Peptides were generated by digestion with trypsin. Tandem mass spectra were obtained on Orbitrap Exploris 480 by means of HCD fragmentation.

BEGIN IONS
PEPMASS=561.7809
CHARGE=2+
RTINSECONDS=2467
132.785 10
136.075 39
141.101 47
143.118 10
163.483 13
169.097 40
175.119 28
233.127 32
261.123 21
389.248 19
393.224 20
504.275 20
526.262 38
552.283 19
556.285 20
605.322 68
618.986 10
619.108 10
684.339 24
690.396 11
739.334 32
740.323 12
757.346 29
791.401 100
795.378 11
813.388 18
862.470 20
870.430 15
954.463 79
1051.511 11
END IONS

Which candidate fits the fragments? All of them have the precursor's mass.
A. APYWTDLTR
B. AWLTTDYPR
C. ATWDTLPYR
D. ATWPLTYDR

Answer: A
b and y ion matches: 9 for A, 3 for B, 3 for C and 3 for D.

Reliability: 99%
Annotation:
| m/z | ion |
|---|---|
| 136.08 | imm. Y |
| 141.10 | a(2) |
| 169.10 | b(2) |
| 175.12 | y(1) |
| 233.13 | internal PY-CO |
| 261.12 | internal PY |
| 389.25 | y(3) |
| 504.28 | y(4) |
| 526.26 | y(8)²⁺ |
| 605.32 | y(5) |
| 791.40 | y(6) |
| 954.46 | y(7) |
| 1051.51 | y(8) |